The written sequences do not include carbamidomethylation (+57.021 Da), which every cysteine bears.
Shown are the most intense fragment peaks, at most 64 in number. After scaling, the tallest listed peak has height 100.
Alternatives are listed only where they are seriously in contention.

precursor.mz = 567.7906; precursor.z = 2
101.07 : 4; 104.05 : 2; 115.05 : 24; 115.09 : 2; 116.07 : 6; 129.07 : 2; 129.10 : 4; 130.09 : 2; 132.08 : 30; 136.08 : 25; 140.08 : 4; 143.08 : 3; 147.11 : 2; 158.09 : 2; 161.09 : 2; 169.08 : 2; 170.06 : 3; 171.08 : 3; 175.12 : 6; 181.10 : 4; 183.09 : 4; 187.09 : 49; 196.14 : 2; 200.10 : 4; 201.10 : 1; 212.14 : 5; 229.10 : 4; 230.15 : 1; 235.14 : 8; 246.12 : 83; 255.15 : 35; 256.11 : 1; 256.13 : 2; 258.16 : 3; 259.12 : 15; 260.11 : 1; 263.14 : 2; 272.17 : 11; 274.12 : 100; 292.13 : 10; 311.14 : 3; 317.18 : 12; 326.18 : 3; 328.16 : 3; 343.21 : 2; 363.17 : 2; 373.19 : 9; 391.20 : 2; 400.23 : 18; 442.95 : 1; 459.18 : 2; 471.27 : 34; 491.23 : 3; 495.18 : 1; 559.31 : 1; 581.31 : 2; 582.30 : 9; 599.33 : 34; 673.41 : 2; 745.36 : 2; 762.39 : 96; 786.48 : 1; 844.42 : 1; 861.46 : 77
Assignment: SWVYQAGAPR [confident, 99%]
Monoisotopic mass: 1133.5618 Da | Precursor mass error: +4.3 ppm | Bond coverage: 8 of 9
Interpreted peaks: [(274.12, "b2"), (762.39, "y7"), (246.12, "a2"), (861.46, "y8"), (255.15, "y2-NH3"), (471.27, "y5"), (599.33, "y6"), (136.08, "imm. Y"), (400.23, "y4"), (272.17, "y2"), (292.13, "int(YQ)"), (373.19, "b3"), (582.30, "y6-NH3"), (235.14, "int(VY-CO)"), (175.12, "y1"), (200.10, "int(QA)"), (101.07, "imm. Q"), (328.16, "int(QAGA)"), (326.18, "y3-NH3"), (158.09, "y1-NH3"), (391.20, "int(VYQ)"), (343.21, "y3"), (363.17, "int(YQA)"), (263.14, "int(VY)"), (129.07, "int(AG)"), (256.11, "b2-H2O")]

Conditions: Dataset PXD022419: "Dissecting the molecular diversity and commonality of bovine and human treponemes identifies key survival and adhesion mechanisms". Sample conditions: material: cell pellet. Peptides were generated by digestion with trypsin. MS instrument: Q Exactive.